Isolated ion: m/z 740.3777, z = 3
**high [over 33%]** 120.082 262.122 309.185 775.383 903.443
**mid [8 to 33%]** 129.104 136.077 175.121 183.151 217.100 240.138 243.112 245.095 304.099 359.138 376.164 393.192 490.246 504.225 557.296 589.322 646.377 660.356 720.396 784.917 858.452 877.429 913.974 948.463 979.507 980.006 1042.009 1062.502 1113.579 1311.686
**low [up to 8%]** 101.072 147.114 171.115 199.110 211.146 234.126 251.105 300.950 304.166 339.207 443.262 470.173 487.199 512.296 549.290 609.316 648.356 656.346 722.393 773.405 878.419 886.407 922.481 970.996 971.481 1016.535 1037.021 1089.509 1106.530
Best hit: FNNQFEKPTPIQDAVWER [near certain, 99%]
Modifications: none
Formula: C101H147N27O30
Precursor mass error: +13.8 ppm
Intensity explained: 70%
Protein: DEAD/DEAH box helicase (KII88_08825, A0AB35G1P2)
Residues the ladder does not order: F1-N2, P8-T9
Interpreted peaks:
* 101.072 = imm(Q)
* 120.082 = imm(F)
* 171.115 = int. AV
* 175.121 = y1
* 183.151 = int. PI-CO
* 199.110 = int. PT
* 211.146 = int. PI
* 234.126 = a2
* 243.112 = int. NQ
* 245.095 = b2-NH3
* 262.122 = b2
* 304.166 = y2
* 339.207 = int. PIQ
* 359.138 = b3-NH3
* 376.164 = b3
* 487.199 = b4-NH3
* 490.246 = y3
* 504.225 = b4
* 557.296 = y9²⁺
* 589.322 = y4
* 656.346 = y11²⁺
* 660.356 = y5
* 720.396 = y12²⁺
* 775.383 = y6
* 784.917 = y13²⁺
* 858.452 = y14²⁺
* 903.443 = y7
* 913.974 = y15-NH3²⁺
* 922.481 = y15²⁺
* 970.996 = y16-NH3²⁺
* 979.507 = y16²⁺
* 980.006 = y16²⁺ isotope
* 1016.535 = y8
* 1089.509 = b9-NH3
* 1106.530 = b9
* 1113.579 = y9
* 1311.686 = y11

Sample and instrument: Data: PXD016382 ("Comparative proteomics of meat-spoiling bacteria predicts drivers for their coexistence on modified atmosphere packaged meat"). The sample: material: bacterial cells; medium: meat simulation medium; time: exponential growth phase. Protease for the digest: trypsin. The spectra come from Q Exactive HF-X, and fragmentation was by HCD.